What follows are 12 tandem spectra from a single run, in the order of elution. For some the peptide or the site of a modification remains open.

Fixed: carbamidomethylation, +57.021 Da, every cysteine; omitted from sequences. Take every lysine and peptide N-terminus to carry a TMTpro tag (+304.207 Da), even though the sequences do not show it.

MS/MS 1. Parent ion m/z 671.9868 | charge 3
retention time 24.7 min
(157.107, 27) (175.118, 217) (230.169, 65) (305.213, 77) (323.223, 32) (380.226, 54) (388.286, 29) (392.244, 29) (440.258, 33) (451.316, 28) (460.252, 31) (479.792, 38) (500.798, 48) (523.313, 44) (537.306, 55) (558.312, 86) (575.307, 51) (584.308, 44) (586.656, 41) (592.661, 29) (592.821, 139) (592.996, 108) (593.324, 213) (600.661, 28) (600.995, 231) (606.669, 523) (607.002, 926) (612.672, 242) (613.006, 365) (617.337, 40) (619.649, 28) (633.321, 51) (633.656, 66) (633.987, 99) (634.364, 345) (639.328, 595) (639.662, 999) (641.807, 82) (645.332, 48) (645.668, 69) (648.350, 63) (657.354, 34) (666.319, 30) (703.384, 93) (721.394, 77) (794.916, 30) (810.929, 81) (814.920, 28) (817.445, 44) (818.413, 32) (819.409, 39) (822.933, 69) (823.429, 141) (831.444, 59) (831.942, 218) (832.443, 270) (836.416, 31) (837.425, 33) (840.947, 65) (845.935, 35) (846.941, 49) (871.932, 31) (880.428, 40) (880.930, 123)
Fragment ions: p-98^3+ isotope at 639.662; p-98^3+ at 639.328; y6 at 634.364; y1 at 175.118; y7-98 at 703.384; b7-98^2+ at 558.312; b8-98^2+ at 641.807; intact tag at 305.213; y5 at 537.306; b3-98 at 575.307; b6-98^2+ at 500.798; y6-17 at 617.337; y4 at 440.258; y8-98 at 818.413; int. PPPPA at 460.252; b1 at 392.244; y1-18 at 157.107
First choice: SNS(+79.97)LRRDS(+79.97)PPPPAR, probability 85%; alternatively S(+79.97)NSLRRDS(+79.97)PPPPAR, probability 10%
The doubt is over which residue is modified.

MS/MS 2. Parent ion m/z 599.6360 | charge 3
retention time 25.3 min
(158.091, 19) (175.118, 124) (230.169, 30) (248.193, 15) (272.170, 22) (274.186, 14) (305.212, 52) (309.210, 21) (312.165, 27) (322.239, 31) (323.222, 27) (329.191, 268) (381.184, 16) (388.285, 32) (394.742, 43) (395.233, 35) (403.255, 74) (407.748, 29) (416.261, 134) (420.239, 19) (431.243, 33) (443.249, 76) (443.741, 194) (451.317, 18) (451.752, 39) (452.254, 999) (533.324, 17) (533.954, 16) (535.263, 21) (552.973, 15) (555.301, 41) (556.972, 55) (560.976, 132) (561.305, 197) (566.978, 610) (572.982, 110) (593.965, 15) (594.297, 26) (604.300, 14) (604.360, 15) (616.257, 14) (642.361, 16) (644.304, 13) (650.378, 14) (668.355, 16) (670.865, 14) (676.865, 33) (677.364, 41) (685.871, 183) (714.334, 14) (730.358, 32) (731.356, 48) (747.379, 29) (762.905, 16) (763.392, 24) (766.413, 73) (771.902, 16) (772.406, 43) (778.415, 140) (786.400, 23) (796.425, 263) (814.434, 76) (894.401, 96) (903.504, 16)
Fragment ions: b5^2+ at 452.254; p-98^3+ at 566.978; y3 at 329.191; y8-98 at 796.425; b5-17^2+ at 443.741; b10-98^2+ at 685.871; y1 at 175.118; y8 at 894.401; b5-18^2+ at 443.249; intact tag at 305.212; b4^2+ at 394.742; y3-17 at 312.165; p-17^3+ isotope at 594.297; b2^2+ at 309.210; y1-17 at 158.091; b12-98^2+ at 762.905; b5 at 903.504; b9-18^2+ at 642.361; p-17^3+ at 593.965
First choice: RRGNDPLTSS(+79.97)PGR, probability 70%; alternatively RRGNDPLTS(+79.97)SPGR, probability 15%; alternatively RRGNDPLT(+79.97)SSPGR, probability 5%
The doubt is over which residue is modified.
Species: Homo sapiens

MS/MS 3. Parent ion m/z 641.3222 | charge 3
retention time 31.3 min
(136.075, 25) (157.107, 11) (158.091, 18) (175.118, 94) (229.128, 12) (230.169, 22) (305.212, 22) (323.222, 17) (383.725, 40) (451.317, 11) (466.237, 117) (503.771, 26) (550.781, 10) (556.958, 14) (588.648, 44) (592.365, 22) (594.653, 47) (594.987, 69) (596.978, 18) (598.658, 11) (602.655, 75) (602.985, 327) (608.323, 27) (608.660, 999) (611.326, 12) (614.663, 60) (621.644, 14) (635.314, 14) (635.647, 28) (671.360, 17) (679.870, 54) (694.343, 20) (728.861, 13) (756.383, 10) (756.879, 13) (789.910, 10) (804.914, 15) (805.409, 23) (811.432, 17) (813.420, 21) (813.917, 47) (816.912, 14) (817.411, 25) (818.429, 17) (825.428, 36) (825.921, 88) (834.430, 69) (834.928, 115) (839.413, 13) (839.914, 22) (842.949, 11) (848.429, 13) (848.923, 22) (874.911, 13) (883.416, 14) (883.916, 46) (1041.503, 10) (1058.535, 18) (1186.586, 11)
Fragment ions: p-98^3+ at 608.660; y4 at 466.237; y1 at 175.118; b10-98^2+ at 679.870; b13-98^2+ at 825.428; p-17^3+ at 635.647; y9^2+ at 503.771; Y immonium at 136.075; intact tag at 305.212; y6 at 694.343; y1-17 at 158.091; p-18^3+ at 635.314; b10^2+ at 728.861; y2-17 at 229.128; y1-18 at 157.107; b12-98^2+ at 789.910
First choice: SRSNS(+79.97)GVRLDGYAR, probability 30%; alternatively S(+79.97)RSNSGVRLDGYAR, probability 30%; alternatively SRS(+79.97)NSGVRLDGYAR, probability 25%
The doubt is over which residue is modified.

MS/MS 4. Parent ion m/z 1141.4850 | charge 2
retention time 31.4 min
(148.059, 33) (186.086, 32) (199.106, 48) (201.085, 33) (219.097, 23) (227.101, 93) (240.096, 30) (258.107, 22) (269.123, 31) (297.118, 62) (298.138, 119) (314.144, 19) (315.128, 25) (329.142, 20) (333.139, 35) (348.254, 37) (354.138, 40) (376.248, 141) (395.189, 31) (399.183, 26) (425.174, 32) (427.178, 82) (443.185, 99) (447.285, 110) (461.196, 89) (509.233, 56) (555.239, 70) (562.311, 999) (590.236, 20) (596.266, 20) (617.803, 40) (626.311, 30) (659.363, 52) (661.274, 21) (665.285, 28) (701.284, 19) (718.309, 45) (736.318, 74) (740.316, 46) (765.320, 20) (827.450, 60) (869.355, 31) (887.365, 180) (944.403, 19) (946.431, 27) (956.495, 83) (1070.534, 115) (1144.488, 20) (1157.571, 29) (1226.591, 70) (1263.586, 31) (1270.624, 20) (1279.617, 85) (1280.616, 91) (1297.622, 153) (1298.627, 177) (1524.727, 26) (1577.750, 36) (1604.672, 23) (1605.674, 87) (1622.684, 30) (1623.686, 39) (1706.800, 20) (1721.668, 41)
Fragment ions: b3 at 562.311; y9 at 887.365; b11-98 isotope at 1298.627; b11-98 at 1297.622; b1 at 376.248; int. PAE at 298.138; b8 at 1070.534; b2 at 447.285; y5-18 at 443.185; int. PE at 227.101; y5 at 461.196; b7 at 956.495; int. PEAE at 427.178; b10-98 at 1226.591; int. PEAEQ at 555.239; b6 at 827.450; int. PPAEN at 509.233; b4 at 659.363; int. PE-28 at 199.106; y17-98 isotope at 1623.686; a1 at 348.254; y4 at 333.139; y1 at 148.059; y2-18 at 201.085; int. QG at 186.086; y9-18 at 869.355; int. PPAE at 395.189; y17-98 at 1622.684; b9 at 1157.571; y4-18 at 315.128; y2 at 219.097; b13-17 at 1604.672; y3-18 at 258.107; y7 at 661.274; int. AEQ at 329.142; int. PPAENS at 596.266; y6 at 590.236; int. QGGA at 314.144
First choice: AADPPAENSS(+79.97)APEAEQGGAE, probability 95%

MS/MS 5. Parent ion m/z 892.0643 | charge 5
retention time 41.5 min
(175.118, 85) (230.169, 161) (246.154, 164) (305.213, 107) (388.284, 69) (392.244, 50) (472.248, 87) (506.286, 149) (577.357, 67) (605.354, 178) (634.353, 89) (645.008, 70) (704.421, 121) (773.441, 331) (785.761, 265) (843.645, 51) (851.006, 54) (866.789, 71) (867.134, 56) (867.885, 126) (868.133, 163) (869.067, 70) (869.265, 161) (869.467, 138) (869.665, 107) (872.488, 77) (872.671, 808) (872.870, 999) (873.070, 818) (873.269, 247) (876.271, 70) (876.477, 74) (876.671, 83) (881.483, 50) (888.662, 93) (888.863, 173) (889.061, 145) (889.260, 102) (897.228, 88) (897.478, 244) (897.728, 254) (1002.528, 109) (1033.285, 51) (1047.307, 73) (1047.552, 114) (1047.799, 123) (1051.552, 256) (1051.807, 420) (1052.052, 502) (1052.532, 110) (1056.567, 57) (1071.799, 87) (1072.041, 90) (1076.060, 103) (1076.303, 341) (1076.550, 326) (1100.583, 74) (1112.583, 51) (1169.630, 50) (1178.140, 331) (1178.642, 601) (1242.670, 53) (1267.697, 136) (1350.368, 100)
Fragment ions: y15^2+ isotope at 1178.642; y15^2+ at 1178.140; b5-98 at 773.441; y15^3+ at 785.761; b3 at 605.354; p-17^5+ isotope at 888.863; y2 at 246.154; b2 at 506.286; p-17^5+ 2nd isotope at 889.061; y8 at 1267.697; b4 at 704.421; b14-98^2+ at 1002.528; intact tag at 305.213; p-17^5+ 3rd isotope at 889.260; p-17^5+ at 888.662; y8^2+ at 634.353; y4 at 472.248; y1 at 175.118; a3 at 577.357; y15-17^2+ at 1169.630; b1 at 392.244; b11-98^2+ at 881.483
First choice: SNVVS(+79.97)PTKNEDNGAPENSVEKPHEKPEAR, probability 90%
Species: Homo sapiens

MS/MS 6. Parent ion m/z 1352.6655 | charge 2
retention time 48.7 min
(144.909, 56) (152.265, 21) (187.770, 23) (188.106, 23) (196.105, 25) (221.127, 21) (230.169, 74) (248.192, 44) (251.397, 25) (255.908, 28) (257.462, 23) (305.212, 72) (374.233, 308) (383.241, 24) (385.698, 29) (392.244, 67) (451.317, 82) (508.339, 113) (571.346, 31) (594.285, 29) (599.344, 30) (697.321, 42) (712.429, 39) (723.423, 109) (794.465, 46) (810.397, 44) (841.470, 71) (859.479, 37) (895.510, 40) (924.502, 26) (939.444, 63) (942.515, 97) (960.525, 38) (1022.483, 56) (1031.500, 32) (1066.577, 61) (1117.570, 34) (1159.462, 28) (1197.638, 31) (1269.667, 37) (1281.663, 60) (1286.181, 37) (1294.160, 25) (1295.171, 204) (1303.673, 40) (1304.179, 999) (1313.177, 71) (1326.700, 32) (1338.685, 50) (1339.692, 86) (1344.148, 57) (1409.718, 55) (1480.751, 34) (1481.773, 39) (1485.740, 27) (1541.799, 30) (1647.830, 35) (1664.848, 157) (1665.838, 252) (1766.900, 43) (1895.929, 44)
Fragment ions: y15 isotope at 1665.838; y15 at 1664.848; y2 at 508.339; y4 at 723.423; b7-98 at 942.515; y1 at 451.317; intact tag at 305.212; b6-98 at 841.470; b6 at 939.444; y8 at 1066.577; y10 at 1281.663; p-17^2+ at 1344.148; b7-18 at 1022.483; y12 at 1409.718; y11 at 1338.685; y5 at 794.465; b5 at 810.397; b4 at 697.321; y6 at 895.510; p-98^2+ at 1303.673; b5-98 at 712.429; y15-17 at 1647.830; y13 at 1480.751; b10-98 at 1197.638; b4-98 at 599.344
First choice: S(+79.97)PGALETPSAAGSQGNTASQGK, probability 99%
Species: Homo sapiens

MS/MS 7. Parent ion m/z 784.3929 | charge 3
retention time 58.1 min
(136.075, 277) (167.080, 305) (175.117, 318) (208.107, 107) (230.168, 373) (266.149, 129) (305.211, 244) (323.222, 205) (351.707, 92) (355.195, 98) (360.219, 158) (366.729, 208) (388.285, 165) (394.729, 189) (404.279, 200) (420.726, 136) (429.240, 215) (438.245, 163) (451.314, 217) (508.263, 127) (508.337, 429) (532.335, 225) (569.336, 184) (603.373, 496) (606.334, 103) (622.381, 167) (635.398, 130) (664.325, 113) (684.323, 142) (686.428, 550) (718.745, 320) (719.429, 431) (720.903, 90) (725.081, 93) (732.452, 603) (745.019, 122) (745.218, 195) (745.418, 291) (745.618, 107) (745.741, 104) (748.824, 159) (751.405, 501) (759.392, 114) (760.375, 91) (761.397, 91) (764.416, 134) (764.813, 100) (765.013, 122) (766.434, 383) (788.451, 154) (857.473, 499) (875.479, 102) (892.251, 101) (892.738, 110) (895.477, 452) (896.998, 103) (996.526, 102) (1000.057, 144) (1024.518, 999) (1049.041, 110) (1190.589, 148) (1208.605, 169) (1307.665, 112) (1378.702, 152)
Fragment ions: b6 at 1024.518; b3 at 603.373; b5 at 895.477; y4 at 719.429; y2 at 508.337; b4 at 766.434; Y immonium at 136.075; intact tag at 305.211; b2 at 532.335; y1 at 451.314; b1 at 404.279; y5-98^2+ at 394.729; b8 at 1208.605; y3 at 622.381; y6-98^2+ at 438.245; y4^2+ at 360.219; y5-98 at 788.451; b10 at 1378.702; b8-18 at 1190.589; y10^2+ at 664.325; b9 at 1307.665; y6-98 at 875.479; a6 at 996.526; int. PSVA at 355.195; y4-17^2+ at 351.707
First choice: VQAYEEPSVASS(+79.97)PNGK, probability 98%
Species: Homo sapiens

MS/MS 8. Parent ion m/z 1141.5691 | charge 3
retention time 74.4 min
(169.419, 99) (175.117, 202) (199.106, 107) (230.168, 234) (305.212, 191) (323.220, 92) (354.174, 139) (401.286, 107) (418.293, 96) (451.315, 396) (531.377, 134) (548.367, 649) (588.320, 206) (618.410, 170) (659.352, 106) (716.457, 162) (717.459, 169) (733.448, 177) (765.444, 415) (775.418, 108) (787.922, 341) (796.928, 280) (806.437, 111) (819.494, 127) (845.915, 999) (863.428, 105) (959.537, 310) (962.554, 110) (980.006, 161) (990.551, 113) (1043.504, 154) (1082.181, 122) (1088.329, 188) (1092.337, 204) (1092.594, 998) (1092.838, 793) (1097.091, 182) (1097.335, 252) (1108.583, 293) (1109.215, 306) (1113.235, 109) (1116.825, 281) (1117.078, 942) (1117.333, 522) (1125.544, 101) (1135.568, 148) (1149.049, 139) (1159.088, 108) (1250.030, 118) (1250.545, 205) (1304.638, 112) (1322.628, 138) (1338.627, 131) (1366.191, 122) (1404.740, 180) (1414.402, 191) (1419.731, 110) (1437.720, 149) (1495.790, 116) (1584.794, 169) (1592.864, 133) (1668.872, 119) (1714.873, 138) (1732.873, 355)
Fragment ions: y13^2+ at 845.915; y2 at 548.367; b4 at 765.444; y1 at 451.315; b16 at 1732.873; y6 at 959.537; y13-98^2+ at 796.928; intact tag at 305.212; y4 at 733.448; b3 at 618.410; p-18^3+ at 1135.568; int. PGAQ at 354.174; b16-18 at 1714.873; b2 at 531.377; y13-98 at 1592.864; b16-64 at 1668.872; y12-98 at 1495.790; b7 at 990.551; a7 at 962.554; b1 at 418.293
First choice: LLSM(+15.99)PGAQGAAAAGSEPPPATTS(+79.97)PEGQPK, probability 70%; alternatively LLSM(+15.99)PGAQGAAAAGSEPPPAT(+79.97)TSPEGQPK, probability 10%; alternatively LLSM(+15.99)PGAQGAAAAGSEPPPATT(+79.97)SPEGQPK, probability 10%
The doubt is over which residue is modified.
Species: Homo sapiens

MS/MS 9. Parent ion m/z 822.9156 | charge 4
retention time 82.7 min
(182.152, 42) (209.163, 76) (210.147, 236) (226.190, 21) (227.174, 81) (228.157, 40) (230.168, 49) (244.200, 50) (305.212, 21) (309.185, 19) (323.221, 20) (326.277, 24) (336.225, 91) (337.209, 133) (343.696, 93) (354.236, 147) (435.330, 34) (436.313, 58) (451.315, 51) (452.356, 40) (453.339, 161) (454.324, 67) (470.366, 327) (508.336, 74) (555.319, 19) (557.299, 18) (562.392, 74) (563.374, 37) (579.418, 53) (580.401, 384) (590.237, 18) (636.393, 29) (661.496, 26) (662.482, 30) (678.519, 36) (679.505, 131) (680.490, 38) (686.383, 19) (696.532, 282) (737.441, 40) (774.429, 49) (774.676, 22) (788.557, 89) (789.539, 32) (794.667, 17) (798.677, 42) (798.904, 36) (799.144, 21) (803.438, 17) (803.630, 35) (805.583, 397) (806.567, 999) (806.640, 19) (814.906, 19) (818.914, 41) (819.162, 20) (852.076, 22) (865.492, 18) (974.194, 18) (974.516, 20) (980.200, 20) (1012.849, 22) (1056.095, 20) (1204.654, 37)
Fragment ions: y2 at 508.336; y1 at 451.315; y4 at 737.441; y3 at 636.393; intact tag at 305.212; b3-98^2+ at 309.185; y5 at 865.492; b7^2+ at 590.237
First choice: RSS(+79.97)S(+79.97)PAELDLKDDLQQTQGK, probability 50%; alternatively RS(+79.97)SS(+79.97)PAELDLKDDLQQTQGK, probability 35%
The doubt is over which residue is modified.
Species: Homo sapiens

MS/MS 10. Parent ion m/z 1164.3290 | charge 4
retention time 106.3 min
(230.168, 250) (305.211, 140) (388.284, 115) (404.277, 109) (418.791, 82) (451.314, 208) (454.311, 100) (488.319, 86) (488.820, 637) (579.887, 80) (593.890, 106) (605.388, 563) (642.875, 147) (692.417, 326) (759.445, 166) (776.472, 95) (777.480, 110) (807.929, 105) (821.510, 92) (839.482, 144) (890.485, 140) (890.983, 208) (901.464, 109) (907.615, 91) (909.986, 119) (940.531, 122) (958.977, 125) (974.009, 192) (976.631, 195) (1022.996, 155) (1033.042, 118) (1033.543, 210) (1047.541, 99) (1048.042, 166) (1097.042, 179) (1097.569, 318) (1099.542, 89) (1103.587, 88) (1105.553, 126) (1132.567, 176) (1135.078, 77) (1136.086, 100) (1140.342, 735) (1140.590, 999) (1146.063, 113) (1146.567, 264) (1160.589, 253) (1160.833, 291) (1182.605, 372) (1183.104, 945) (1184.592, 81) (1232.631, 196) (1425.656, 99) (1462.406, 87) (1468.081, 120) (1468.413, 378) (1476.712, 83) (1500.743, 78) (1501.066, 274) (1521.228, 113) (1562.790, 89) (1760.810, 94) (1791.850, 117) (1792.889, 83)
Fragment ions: y16^2+ isotope at 1183.104; b4-98^2+ at 488.820; y3 at 605.388; y16^2+ at 1182.605; y4 at 692.417; b15^2+ isotope at 1146.567; y13^2+ isotope at 1033.543; y10^2+ isotope at 890.983; y1 at 451.314; y8 at 1232.631; b4-98 at 976.631; b13-98^2+ at 974.009; b14-98^2+ isotope at 1048.042; b13^2+ at 1022.996; b6^2+ at 642.875; y5 at 839.482; intact tag at 305.211; y10^2+ at 890.485; y6 at 940.531; y13^2+ at 1033.042; b15^2+ at 1146.063; b1 at 404.277; b6-98^2+ at 593.890; b9^2+ at 807.929; b3^2+ at 454.311; b14-98^2+ at 1047.541; b3 at 907.615; y7 at 1103.587; b2^2+ at 418.791; b24^3+ at 1184.592
First choice: VKAS(+79.97)PITNDGEDEFVPSDGLDKDEYTFSPGK, probability 99%
Species: Homo sapiens

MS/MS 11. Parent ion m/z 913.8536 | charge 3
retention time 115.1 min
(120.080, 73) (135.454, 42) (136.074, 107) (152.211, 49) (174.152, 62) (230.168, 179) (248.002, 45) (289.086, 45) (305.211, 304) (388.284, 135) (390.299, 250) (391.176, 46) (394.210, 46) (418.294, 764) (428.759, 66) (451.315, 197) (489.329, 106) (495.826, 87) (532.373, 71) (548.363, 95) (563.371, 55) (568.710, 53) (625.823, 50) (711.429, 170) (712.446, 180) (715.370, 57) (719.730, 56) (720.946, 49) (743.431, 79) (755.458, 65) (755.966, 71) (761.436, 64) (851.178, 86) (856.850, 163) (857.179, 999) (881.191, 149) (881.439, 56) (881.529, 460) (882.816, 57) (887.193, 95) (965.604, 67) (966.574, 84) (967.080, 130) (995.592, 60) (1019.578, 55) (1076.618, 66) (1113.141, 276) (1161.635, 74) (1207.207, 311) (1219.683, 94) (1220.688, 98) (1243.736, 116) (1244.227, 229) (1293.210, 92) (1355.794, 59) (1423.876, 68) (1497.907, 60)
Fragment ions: b1 at 418.294; intact tag at 305.211; a1 at 390.299; y1 at 451.315; y7-17^2+ at 712.446; y3 at 711.429; p-98^3+ at 881.191; Y immonium at 136.074; b5 at 743.431; y15^2+ at 1161.635; y8-98^2+ isotope at 755.966; y7-17 at 1423.876; y8-98^2+ at 755.458; b7 at 1019.578; y7^2+ at 720.946
First choice: IPGGNIYIS(+79.97)PLKSPYK, probability 60%; alternatively IPGGNIYISPLKS(+79.97)PYK, probability 30%
The doubt is over which residue is modified.
Species: Homo sapiens

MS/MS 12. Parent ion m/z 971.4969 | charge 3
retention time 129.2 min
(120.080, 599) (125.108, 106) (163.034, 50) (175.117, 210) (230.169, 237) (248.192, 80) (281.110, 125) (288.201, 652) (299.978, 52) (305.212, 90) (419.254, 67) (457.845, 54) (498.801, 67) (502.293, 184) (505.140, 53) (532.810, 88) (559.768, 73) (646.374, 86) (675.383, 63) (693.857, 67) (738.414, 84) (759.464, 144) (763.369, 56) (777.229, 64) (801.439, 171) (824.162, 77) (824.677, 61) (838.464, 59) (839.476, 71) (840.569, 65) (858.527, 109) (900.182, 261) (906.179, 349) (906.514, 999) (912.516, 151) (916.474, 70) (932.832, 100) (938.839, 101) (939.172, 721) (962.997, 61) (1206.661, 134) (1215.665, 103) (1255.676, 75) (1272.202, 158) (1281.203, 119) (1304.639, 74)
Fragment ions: y2 at 288.201; y1 at 175.117; y4 at 502.293; y7 at 801.439; b4 at 759.464; b5 at 858.527; p-98^3+ at 938.839; intact tag at 305.212; b3 at 646.374; b18-17^2+ at 1304.639; y8 at 916.474; b1 at 419.254
First choice: NLNLVS(+79.97)STAS(+79.97)IKDLADVDLR, probability 30%; alternatively NLNLVS(+79.97)S(+79.97)TASIKDLADVDLR, probability 25%; alternatively NLNLVSS(+79.97)TAS(+79.97)IKDLADVDLR, probability 20%; alternatively NLNLVS(+79.97)ST(+79.97)ASIKDLADVDLR, probability 10%; alternatively another sequence or form, probability 15%
The doubt is over which residue is modified.

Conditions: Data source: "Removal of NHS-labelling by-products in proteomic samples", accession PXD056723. Species in the dataset: Homo sapiens and Bos taurus. The study develops a post-labelling treatment to reverse over-labelling of serine, threonine and tyrosine residues by NHS-ester isobaric (TMT) reagents, aiming to improve identification and quantitation. A BSA/casein digest was treated with methanol, ammonium hydroxide, hydroxylamine or methylamine, and TMTpro-labelled Expi293 human cell peptides were quenched with Tris, hydroxylamine or methylamine, then pooled and phospho-enriched to test compatibility with phosphopeptides. Experimental condition: strain: Expi293; material: cell line tryptic peptides; treatment: pooled quench conditions; extract: phosphopeptide enriched (Zr IMAC); pooled channels: Tris, hydroxylamine, methylamine quench. Enzyme used for proteolysis: trypsin. Measured on Orbitrap Ascend (HCD).